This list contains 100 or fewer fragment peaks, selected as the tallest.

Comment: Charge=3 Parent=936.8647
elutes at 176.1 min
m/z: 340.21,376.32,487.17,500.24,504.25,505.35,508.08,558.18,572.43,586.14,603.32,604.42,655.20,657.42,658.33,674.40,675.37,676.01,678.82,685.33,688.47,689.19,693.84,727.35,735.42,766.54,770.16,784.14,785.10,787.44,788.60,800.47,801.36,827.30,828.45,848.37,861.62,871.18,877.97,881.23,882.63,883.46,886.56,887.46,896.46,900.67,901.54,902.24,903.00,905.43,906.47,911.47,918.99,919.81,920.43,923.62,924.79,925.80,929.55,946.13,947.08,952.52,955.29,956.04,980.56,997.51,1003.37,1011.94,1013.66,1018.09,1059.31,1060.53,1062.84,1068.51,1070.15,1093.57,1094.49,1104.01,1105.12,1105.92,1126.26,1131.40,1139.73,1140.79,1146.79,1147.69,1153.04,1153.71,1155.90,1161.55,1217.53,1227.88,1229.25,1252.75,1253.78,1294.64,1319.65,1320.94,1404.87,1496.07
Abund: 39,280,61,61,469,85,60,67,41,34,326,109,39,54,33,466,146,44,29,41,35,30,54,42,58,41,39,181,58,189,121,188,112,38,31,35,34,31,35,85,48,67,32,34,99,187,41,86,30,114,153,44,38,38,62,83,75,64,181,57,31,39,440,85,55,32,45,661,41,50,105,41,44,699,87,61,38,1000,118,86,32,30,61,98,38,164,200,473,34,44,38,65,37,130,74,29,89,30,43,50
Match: [+229.1629]-NLDLDEPLLDQAQDVLLAVQK[+229.1629]
Conf.: near certain, 99%
Mods: a TMT 6/10/11-plex tag on the N-terminus and a TMT 6/10/11-plex tag on K21
Chemical formula: C119[13C]8H212N28[15N]2O40
Cleavages seen: 13 of 20
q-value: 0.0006
Protein: DNA double-strand break repair Rad50 ATPase (PAPYR_5885, A0ABQ8UKV2)
Organism: Paratrimastix pyriformis
Measured neutral mass: 2807.572 Da
Peptide ends: one end was not made by the enzyme
Peak annotations: [(376.32, "y1"), (504.25, "y2"), (505.35, "y2 iso1"), (572.43, "b3"), (603.32, "y3"), (604.42, "y3 iso1"), (674.40, "y4"), (675.37, "y4 iso1"), (784.14, "b12^2"), (787.44, "y5"), (788.60, "y5 iso1"), (800.47, "b5"), (801.36, "b5 iso1"), (882.63, "y6-H2O"), (896.46, "b14-H2O^2"), (900.67, "y6"), (905.43, "b14^2"), (911.47, "b6-H2O"), (929.55, "b6"), (955.29, "b15^2"), (1011.94, "b16^2"), (1059.31, "b17-H2O^2"), (1068.51, "b17^2"), (1104.01, "b18^2"), (1139.73, "b8"), (1153.04, "b19^2"), (1252.75, "b9"), (1253.78, "b9 iso1")]

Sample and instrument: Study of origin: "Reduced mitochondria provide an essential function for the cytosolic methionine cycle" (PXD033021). Sample origin: Paratrimastix pyriformis. Sample conditions: material: cells; tmt channels: differential centrifugation subcellular fractions (LOPIT). Proteins were cut into peptides with trypsin. Precursors were fragmented using CID; instrument: Orbitrap Fusion. Expect fragment mass errors of up to 0.5 m/z.